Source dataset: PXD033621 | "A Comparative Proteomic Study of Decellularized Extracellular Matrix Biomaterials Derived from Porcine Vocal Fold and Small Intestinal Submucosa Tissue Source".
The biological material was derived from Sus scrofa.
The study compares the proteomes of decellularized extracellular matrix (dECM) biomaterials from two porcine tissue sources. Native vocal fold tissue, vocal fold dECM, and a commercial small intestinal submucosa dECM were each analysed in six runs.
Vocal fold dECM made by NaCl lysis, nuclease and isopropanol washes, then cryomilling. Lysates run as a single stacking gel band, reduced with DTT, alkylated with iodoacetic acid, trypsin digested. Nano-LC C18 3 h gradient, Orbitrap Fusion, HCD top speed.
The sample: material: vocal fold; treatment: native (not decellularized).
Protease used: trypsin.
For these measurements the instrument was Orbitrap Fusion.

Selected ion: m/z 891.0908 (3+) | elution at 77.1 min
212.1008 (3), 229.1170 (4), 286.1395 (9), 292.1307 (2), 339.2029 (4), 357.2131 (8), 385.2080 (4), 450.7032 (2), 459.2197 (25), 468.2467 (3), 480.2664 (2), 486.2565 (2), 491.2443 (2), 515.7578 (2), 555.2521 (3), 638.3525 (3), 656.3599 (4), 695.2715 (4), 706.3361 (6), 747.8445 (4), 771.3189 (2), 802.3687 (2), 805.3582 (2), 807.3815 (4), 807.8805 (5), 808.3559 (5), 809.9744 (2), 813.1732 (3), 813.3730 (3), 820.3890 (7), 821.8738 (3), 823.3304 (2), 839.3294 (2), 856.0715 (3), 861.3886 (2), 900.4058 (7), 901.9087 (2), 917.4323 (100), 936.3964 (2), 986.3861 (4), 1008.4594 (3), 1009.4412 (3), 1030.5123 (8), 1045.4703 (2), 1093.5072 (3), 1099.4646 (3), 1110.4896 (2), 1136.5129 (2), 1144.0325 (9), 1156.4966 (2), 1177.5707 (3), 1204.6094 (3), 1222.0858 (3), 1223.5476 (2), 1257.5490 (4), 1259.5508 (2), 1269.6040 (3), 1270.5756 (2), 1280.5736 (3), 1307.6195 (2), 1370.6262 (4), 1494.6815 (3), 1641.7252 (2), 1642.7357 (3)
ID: LDGVTGLYQKEC[Carboxymethyl]EFIPNSQQSEK 99%
Precursor mass error: +0.8 ppm | Explained intensity: 72% | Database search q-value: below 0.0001
What each peak is: 212.1008 int PN | 229.1170 b2 | 286.1395 b3 | 292.1307 int YQ | 357.2131 a4 | 385.2080 b4 | 450.7032 y8-NH3++ | 459.2197 y8++ | 468.2467 b5-H2O | 486.2565 b5 | 491.2443 y4 | 515.7578 y9++ | 555.2521 int PNSQQ | 638.3525 b7-H2O | 656.3599 b7 | 706.3361 y6 | 747.8445 b13++ | 802.3687 y7-H2O | 820.3890 y7 | 900.4058 y8-NH3 | 917.4323 y8 | 1008.4594 y16++ | 1030.5123 y9 | 1093.5072 y18++ | 1144.0325 y19++ | 1177.5707 y10 | 1204.6094 b11 | 1222.0858 y21++ | 1270.5756 y22-H2O++ | 1494.6815 b13 | 1641.7252 b14 | 1642.7357 b14 13C